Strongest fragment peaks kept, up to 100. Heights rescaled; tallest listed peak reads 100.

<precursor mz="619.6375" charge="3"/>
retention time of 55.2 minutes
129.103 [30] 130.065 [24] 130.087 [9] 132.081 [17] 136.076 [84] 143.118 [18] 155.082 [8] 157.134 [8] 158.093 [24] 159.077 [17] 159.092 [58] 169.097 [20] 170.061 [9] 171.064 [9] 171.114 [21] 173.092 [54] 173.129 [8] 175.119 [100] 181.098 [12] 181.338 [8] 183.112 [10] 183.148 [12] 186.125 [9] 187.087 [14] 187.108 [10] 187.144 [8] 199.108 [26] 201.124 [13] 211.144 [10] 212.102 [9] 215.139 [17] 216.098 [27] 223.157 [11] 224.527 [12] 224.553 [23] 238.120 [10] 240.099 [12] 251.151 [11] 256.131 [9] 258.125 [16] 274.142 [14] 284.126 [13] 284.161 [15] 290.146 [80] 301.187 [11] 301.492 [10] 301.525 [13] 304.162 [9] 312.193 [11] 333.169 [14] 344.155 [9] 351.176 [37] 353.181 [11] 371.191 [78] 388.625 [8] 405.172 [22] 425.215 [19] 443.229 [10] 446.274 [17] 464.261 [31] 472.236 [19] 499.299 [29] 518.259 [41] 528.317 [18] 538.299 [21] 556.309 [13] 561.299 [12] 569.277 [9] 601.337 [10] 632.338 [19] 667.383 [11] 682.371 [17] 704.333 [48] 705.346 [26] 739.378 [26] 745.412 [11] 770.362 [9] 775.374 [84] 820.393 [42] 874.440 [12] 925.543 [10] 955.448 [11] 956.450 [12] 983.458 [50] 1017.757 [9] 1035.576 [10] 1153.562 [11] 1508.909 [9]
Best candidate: NVHIGPSDYVAWLDDR
Match confidence: near certain
Modified residues: none | Formula: C83H121N23O26 | Precursor mass error: +2.9 ppm | Bonds covered: 11 of 15 | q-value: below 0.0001 | From protein: Inositol-3-phosphate synthase (OGH68_18540, A0ABY6I8E6) | Location: 257-272 | Species: Streptomyces peucetius | Measured neutral mass: 1855.891 Da
Matched peaks: 175.119 y(1), 290.146 y(2), 405.172 y(3), 518.259 y(4), 704.333 y(5), 775.374 y(6), 874.440 y(7), 351.176 b(3), 464.261 b(4), 353.181 b(7) 2+, 820.393 b(8), 983.458 b(9), 1153.562 b(11), 158.093 y(1)-NH3, 344.155 y(5)-NH3 2+, 333.169 b(3)-H2O, 186.125 a(2), 143.118 internal IG-CO, 155.082 internal GP, 171.114 internal IG, 223.157 internal HI-CO, 251.151 internal HI, 258.125 internal AW, 136.076 imm(Y), 159.092 imm(W)

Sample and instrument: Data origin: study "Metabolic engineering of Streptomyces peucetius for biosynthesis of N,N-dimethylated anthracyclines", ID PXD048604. The sample was prepared from Streptomyces peucetius subsp. caesius. Proteins were cut into peptides with trypsin. Instrument = Q Exactive HF; fragmentation = HCD.